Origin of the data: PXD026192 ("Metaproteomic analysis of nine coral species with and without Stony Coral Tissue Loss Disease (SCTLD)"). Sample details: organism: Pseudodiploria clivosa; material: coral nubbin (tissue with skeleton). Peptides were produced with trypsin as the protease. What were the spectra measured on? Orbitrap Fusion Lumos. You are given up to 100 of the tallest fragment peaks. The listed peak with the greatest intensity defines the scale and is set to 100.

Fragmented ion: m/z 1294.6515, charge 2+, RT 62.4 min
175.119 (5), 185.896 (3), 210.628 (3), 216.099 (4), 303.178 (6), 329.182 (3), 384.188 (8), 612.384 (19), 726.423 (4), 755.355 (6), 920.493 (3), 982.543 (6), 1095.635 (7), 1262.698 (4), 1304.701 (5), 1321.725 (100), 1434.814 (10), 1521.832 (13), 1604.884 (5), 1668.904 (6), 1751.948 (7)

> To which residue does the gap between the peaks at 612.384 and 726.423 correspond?
Between the peaks lies a gap of 114.039, matching asparagine (N), for which the residue mass is 114.043.

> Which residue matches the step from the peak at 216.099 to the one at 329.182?
The spacing comes out at 113.083. That corresponds to leucine or isoleucine (L/I), residue mass 113.084.

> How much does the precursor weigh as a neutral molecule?
Result 2587.288 Da; calc: (m/z − 1.00728) × 2.

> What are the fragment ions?
y1 = 175.119 | b3 = 216.099 | y2 = 303.178 | b4 = 329.182 | y5 = 612.384 | y6 = 726.423 | b8-18 = 755.355 | y8 = 982.543 | y9 = 1095.635 | y11-17 = 1304.701 | y11 = 1321.725 | y12 = 1434.814 | y13 = 1521.832 | y14-64 = 1604.884 | y14 = 1668.904 | y15-64 = 1751.948

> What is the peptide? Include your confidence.
  SGALSVEEFM(ox)SLPELQQNPLVQR [probable, 90%]

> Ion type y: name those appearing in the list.
y1, y2, y5, y6, y8, y9, y11, y12, y13 and y14.

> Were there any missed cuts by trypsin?
None present.

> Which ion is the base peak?
The peak at m/z 1321.725 is y11: the last 11 residues (PELQQNPLVQR), charge 1+.